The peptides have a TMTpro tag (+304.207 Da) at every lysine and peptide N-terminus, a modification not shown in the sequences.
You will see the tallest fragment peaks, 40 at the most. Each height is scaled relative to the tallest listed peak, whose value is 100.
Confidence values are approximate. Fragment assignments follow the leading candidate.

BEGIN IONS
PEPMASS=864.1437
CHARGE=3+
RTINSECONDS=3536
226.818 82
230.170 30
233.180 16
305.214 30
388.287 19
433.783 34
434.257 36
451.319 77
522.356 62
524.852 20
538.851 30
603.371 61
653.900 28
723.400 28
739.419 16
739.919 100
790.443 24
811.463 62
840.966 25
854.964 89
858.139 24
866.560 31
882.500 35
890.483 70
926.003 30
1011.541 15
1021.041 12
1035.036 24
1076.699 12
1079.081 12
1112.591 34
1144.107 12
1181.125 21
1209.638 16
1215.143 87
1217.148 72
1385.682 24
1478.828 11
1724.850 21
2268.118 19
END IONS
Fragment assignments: 739.92 is b8++, 854.96 is b10++, 451.32 is y1+, 890.48 is b11++, 811.46 is y4+, 522.36 is y2+, 603.37 is b5++, 434.26 is b1+, 882.50 is y5+, 433.78 is b2++, 1112.59 is y7+, 866.56 is b2+, 305.21 is intact tag, 926.00 is b12++, 538.85 is b4++, 723.40 is y3-NH3+, 653.90 is b6++, 790.44 is b9++, 858.14 is precursor-H2O+++, 1035.04 is b13++, 1385.68 is y10+, 1724.85 is y13+, 1011.54 is y6+, 1076.70 is b4+, 1079.08 is y14++, 1478.83 is b8+
Potential peptides:
* EKPLETGDTEAAW[+31.9898]AK (90%)
Elemental formula: C96[13C]21H187N21[15N]6O37
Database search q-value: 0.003
From protein: Peptidoglycan-associated lipoprotein (pal, Q6MQ51)
Protein positions: 144-158
Neutral mass: 2589.409 Da
Order not shown by the fragments: P3-L4, G7-D8

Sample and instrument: The peptides come from proteins digested with trypsin. Instrument of acquisition: Orbitrap Fusion Lumos.